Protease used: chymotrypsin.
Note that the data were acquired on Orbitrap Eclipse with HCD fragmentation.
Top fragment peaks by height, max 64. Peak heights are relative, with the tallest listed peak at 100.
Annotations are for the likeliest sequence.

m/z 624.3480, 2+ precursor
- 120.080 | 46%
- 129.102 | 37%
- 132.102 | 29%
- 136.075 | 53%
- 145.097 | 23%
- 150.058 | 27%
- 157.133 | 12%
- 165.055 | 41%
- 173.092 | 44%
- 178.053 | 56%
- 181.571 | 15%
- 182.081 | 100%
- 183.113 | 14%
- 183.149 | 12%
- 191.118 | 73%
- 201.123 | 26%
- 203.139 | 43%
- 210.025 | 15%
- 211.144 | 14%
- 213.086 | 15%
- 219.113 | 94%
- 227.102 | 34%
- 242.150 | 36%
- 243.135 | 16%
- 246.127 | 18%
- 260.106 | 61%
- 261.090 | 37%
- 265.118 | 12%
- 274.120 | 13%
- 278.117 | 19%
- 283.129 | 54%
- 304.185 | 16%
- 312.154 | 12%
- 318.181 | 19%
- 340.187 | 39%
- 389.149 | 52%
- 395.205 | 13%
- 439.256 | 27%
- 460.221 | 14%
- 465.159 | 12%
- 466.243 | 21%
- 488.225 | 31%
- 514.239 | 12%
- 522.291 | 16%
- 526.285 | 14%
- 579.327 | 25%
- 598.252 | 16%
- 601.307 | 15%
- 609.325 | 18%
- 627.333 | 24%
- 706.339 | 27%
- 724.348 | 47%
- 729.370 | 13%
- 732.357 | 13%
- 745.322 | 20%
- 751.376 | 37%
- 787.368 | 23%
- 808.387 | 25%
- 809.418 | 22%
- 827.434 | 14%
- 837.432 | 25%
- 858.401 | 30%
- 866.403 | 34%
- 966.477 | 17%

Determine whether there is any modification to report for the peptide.
Modifications to report: none.

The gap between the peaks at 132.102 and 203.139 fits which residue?
Subtraction gives 71.037, which matches the residue mass of alanine (A) (71.037).

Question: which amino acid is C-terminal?
L/I = leucine or isoleucine.

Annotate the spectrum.
132.102 y1; 203.139 y2; 304.185 y3; 219.113 b2; 318.181 b3; 732.357 b7; 827.434 b8-H2O; 191.118 a2; 120.080 Imm-F

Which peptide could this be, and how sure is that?
- AFVTSPEIVTAL: 0.99

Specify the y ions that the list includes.
y1, y2 and y3.

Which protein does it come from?
Aconitate hydratase, mitochondrial (ACO2, Q99798), residues 488 to 499.

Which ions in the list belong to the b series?
b2, b3 and b7.

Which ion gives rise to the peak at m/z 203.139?
m/z 203.139 represents y2, namely the last 2 residues (AL), charge 1+.